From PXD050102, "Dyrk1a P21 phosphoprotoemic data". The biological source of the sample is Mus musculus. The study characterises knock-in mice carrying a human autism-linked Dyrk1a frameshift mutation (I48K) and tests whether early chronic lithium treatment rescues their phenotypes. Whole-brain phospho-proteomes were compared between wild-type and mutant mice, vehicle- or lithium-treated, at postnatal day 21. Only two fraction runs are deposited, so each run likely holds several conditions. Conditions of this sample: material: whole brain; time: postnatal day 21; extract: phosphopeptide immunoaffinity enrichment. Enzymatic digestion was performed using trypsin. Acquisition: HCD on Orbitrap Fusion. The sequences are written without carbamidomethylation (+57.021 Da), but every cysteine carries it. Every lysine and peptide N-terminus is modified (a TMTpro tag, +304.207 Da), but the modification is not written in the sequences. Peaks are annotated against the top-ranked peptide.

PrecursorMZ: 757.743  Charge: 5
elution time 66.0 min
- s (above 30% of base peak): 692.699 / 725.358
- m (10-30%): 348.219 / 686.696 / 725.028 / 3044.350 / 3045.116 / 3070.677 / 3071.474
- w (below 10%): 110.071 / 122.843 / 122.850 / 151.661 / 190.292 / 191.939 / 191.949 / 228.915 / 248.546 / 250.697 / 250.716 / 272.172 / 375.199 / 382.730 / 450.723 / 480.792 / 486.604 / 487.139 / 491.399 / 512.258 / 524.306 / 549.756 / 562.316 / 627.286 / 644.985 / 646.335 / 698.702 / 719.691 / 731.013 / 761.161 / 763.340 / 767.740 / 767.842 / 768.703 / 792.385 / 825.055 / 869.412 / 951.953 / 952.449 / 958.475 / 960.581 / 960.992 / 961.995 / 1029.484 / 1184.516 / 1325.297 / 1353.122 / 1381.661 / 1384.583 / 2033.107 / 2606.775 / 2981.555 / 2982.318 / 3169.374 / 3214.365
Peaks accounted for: y3 = 375.199, y4 = 512.258, y5 = 627.286, y7 = 869.412, y10 = 1184.516, b3 = 562.316, b9+++ = 486.604, b15+++ = 763.340, imm(H) = 110.071
Putative IDs:
1. EAGHGPGKDEM[Oxidation]T[Phospho]DEELAEGEEEIDHAER [probable]
PTMs: oxidation on M11 and phosphorylation on T12
Cleavages seen: 8 of 27
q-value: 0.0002
Precursor neutral mass: 3783.679 Da